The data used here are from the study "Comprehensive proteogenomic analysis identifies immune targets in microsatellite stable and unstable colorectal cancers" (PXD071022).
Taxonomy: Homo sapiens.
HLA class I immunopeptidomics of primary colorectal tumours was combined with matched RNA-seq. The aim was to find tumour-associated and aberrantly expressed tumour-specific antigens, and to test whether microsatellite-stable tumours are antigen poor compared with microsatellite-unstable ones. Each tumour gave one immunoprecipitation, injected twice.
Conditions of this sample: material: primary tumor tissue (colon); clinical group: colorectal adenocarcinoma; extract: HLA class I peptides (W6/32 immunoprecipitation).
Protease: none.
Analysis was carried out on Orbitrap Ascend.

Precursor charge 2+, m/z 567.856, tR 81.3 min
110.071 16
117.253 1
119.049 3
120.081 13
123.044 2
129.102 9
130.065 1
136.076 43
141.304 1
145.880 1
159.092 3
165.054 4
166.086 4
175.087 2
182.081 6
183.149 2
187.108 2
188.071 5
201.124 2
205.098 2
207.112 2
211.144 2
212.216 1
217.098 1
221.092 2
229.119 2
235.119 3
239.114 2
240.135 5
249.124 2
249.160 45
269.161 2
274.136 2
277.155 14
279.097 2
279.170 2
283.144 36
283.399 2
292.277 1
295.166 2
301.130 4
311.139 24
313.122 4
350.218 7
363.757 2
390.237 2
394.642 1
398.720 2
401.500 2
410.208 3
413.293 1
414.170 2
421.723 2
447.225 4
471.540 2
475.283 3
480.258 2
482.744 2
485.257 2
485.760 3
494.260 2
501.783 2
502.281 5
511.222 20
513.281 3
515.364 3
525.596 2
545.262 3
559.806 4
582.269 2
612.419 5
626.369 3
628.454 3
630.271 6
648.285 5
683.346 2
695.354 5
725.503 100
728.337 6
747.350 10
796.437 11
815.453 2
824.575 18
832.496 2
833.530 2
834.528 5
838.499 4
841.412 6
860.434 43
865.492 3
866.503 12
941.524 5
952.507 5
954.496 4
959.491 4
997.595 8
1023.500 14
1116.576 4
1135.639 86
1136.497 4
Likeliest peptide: YFVPLVKRL
Reliability: fairly high, 85%
Other candidates: none in contention
Formula: C57H91N13O11
Theoretical neutral mass: 1133.6961 Da
Cleavages seen: 4 of 8
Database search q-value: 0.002
Protein: Serine/threonine-protein phosphatase 2A 65 kDa regulatory subunit A beta isoform (PPP2R1B, P30154)
Residues: 139-147
Organism: Homo sapiens
Measured neutral mass: 1133.697 Da
Identified fragments:
immonium F 120.081
immonium Y 136.076
a2 283.144
b2 311.139
b3 410.208
y4 515.364
y5 628.454
y6 725.503
y7 824.575
Further peaks fit a co-eluting peptide: LYIVHPTM[Oxidation]F, 2+, precursor 568.79. Ions: y1 166.086, b2 277.155, y2 313.122, b3 390.237, y3 414.170, y4 511.222, b5 626.369, y5 648.285, y6 747.350, y7 860.434, y8 1023.500